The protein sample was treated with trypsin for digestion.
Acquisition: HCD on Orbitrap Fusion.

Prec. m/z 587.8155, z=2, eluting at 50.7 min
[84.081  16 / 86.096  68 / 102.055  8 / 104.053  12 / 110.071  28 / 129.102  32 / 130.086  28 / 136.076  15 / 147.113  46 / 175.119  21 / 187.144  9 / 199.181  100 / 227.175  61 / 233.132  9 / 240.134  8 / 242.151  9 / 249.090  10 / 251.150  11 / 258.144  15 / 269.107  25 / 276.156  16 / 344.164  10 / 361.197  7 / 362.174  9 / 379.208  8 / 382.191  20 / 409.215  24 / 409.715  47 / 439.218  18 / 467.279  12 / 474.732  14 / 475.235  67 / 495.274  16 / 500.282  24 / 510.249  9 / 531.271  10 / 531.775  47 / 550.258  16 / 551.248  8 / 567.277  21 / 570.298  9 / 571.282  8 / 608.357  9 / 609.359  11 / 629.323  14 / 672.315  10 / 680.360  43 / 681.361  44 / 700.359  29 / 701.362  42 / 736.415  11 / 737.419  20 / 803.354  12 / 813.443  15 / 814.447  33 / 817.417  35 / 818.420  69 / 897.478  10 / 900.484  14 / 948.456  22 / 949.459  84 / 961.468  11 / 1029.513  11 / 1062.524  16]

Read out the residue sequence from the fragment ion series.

Precursor (2+) at m/z 587.8155: neutral mass 1173.616 Da.

Here is the y series, read from the C-terminus and starting from water plus a proton (19.018):
y1 147.113: +128.095 = K
y2 276.156: +129.043 = E
y3 439.218: +163.062 = Y
y4 567.277: +128.059 = Q
y5 680.360: +113.083 = L/I
y6 817.417: +137.057 = H
y7 948.456: +131.039 = M
Difference between MH+ and the last y ion: 226.17 = tentatively L/I + L/I

b ions: N-terminus first, starting mass one proton (1.007):
b2 227.175: +226.168 = tentatively L/I + L/I
b4 495.274: +268.099 = a gap that fits H + M (order open)
b5 608.357: +113.083 = L/I
b6 736.415: +128.058 = Q
Remaining mass between the last b ion and MH+ - H2O: 420.20 = an unread stretch

So far the sequence reads [226.168 Da]MHLQYEK, with masses in place of the unread parts. L stands for leucine or isoleucine, which have the same mass.

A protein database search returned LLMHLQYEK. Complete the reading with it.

226.168: LL, 226.168 by calculation
Its calculated mass is 1173.622 Da, and the precursor gives 1173.616.

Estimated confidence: confident, 99%
Annotation: imm. K-17 at 84.08; imm. L/I at 86.10; imm. E at 102.06; imm. M at 104.05; imm. H at 110.07; y1-18 at 129.10; y1-17 at 130.09; imm. Y at 136.08; y1 at 147.11; a2 at 199.18; b2 at 227.18; internal-LQ at 242.15; internal-HL at 251.15; y2-18 at 258.14; internal-MH at 269.11; y2 at 276.16; internal-HLQ at 379.21; internal-LMH at 382.19; y6^2 at 409.22; y3 at 439.22; a4 at 467.28; y7^2 at 474.73; b4 at 495.27; internal-MHLQ at 510.25; y8^2 at 531.27; y4-17 at 550.26; y4 at 567.28; b5 at 608.36; y5 at 680.36; b6 at 736.42; y6 at 817.42; y7 at 948.46